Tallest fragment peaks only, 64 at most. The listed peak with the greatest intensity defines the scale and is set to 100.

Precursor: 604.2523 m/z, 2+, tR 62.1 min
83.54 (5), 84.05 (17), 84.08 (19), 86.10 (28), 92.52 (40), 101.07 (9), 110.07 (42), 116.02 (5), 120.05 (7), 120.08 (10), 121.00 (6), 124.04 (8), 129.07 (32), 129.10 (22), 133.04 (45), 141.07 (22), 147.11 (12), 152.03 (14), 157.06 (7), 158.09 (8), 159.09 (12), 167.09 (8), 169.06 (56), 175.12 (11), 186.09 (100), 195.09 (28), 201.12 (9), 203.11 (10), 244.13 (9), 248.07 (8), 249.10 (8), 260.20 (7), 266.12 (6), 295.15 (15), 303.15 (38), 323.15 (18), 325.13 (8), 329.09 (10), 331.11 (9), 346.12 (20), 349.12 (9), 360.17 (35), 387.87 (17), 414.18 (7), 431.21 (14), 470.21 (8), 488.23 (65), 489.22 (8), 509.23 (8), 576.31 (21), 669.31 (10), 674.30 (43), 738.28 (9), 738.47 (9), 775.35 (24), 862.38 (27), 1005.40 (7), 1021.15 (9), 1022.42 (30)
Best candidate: GQC[Carbamidomethyl]STWGAGHF
Match confidence: 0.99
Runners-up: none close
Molecular formula: C52H70N16O16S | Mass error: +2.0 ppm | Intensity explained: 65% | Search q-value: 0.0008 | Observed mass: 1206.490 Da | Cleavage: one end was not made by the enzyme | Residues whose order the peaks leave open: G1-Q2, H10-F11
Fragment ions:
  186.09 b(2)
  488.23 y(5)
  169.06 b(2)-NH3
  133.04 imm C(cam)
  674.30 y(6)
  110.07 imm H
  303.15 y(2)
  360.17 y(3)
  129.07 GA internal
  1022.42 y(9)
  195.09 GH internal
  862.38 y(8)
  775.35 y(7)
  346.12 b(3)
  323.15 GAGH internal
  84.05 imm Q-NH3
  431.21 y(4)
  159.09 imm W
  329.09 b(3)-NH3
  120.08 imm F
  101.07 imm Q
  349.12 C[Carbamidomethyl]ST internal
  331.11 C[Carbamidomethyl]ST-H2O internal
  158.09 a(2)
  248.07 C[Carbamidomethyl]S internal
  167.09 GH-CO internal
  266.12 AGH internal

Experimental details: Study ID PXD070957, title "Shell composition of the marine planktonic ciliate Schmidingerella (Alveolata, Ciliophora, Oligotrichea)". The sample: organism: Schmidingerella; strain: SPMC 176; material: shells; medium: artificial seawater with f/2 medium, fed Heterocapsa triquetra and Isochrysis galbana; extract: proteinase K then trypsin digest. Proteins were digested with trypsin. The instrument in this experiment was Q Exactive; ions were fragmented by HCD.